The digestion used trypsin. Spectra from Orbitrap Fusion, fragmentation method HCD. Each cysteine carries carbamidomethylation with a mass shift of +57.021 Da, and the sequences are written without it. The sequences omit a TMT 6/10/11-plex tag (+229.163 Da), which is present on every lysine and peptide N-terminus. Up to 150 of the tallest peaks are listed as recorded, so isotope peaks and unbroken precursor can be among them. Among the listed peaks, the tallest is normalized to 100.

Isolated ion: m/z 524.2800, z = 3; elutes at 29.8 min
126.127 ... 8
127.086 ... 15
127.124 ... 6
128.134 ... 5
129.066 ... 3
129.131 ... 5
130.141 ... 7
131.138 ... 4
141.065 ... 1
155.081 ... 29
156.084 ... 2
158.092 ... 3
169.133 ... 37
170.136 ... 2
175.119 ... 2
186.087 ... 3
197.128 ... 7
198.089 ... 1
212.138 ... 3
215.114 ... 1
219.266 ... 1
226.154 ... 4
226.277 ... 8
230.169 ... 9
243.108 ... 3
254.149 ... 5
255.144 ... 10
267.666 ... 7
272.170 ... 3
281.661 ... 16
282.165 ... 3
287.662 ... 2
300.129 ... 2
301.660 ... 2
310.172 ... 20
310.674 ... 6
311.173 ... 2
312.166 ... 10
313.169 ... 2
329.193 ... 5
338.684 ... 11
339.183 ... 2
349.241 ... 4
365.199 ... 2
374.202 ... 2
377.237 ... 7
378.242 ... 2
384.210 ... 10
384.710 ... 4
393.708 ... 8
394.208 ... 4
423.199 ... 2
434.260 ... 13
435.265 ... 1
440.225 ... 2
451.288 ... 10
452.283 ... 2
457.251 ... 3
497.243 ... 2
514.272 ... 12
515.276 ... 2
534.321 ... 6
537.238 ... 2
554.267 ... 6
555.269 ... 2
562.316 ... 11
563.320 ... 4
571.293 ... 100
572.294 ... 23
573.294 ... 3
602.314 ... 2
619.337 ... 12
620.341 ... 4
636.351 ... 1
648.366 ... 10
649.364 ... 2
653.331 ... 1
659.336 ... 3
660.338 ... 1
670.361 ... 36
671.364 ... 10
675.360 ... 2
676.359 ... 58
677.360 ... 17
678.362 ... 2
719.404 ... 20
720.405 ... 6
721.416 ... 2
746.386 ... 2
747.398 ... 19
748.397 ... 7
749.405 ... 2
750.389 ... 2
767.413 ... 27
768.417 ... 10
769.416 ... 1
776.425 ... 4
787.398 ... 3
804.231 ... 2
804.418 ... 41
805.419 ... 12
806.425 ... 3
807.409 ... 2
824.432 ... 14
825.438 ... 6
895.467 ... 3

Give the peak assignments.
126.127 [reporter ion]; 127.086 [GP-CO internal]; 127.124 [reporter ion]; 128.134 [reporter ion]; 129.066 [GA internal]; 129.131 [reporter ion]; 130.141 [reporter ion]; 131.138 [reporter ion]; 155.081 [GP internal]; 156.084 [GP internal M+1]; 158.092 [y1-NH3]; 169.133 [PV-CO internal]; 170.136 [PV-CO internal M+1]; 175.119 [y1]; 186.087 [GQ internal]; 197.128 [PV internal]; 230.169 [cleaved tag]; 243.108 [GQG internal]; 254.149 [GPV internal]; 255.144 [y2-NH3]; 272.170 [y2]; 300.129 [GQGG internal]; 311.173 [GPVG internal]; 312.166 [y3-NH3]; 313.169 [y3-NH3 M+1]; 329.193 [y3]; 349.241 [a1]; 377.237 [b1]; 378.242 [b1 M+1]; 384.210 [y8 2+]; 384.710 [y8 2+ M+1]; 434.260 [b2]; 435.265 [b2 M+1]; 440.225 [y4-NH3]; 457.251 [y4]; 497.243 [y5-NH3]; 514.272 [y5]; 515.276 [y5 M+1]; 534.321 [a3]; 554.267 [y6-NH3]; 555.269 [y6-NH3 M+1]; 562.316 [b3]; 563.320 [b3 M+1]; 571.293 [y6]; 572.294 [y6 M+1]; 573.294 [y6 M+2]; 602.314 [b4-NH3]; 619.337 [b4]; 620.341 [b4 M+1]; 648.366 [a5]; 649.364 [a5 M+1]; 653.331 [y7-NH3]; 659.336 [b5-NH3]; 660.338 [b5-NH3 M+1]; 670.361 [y7]; 671.364 [y7 M+1]; 676.359 [b5]; 677.360 [b5 M+1]; 678.362 [b5 M+2]; 719.404 [a6]; 720.405 [a6 M+1]; 747.398 [b6]; 748.397 [b6 M+1]; 749.405 [b6 M+2]; 750.389 [y8-NH3]; 767.413 [y8]; 768.417 [y8 M+1]; 769.416 [y8 M+2]; 776.425 [a7]; 787.398 [b7-NH3]; 804.418 [b7]; 805.419 [b7 M+1]; 806.425 [b7 M+2]; 807.409 [y9-NH3]; 824.432 [y9]; 825.438 [y9 M+1]; 895.467 [y10]

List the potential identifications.
FGQGGAGPVGGQGPR
Confidence: high, 99%

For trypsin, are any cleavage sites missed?
No missed sites.

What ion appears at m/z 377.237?
Identity of m/z 377.237: b1 - the first residue (F), charge 1+.

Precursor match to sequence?
A theoretical m/z of 524.2811 puts the error at -2.1 ppm.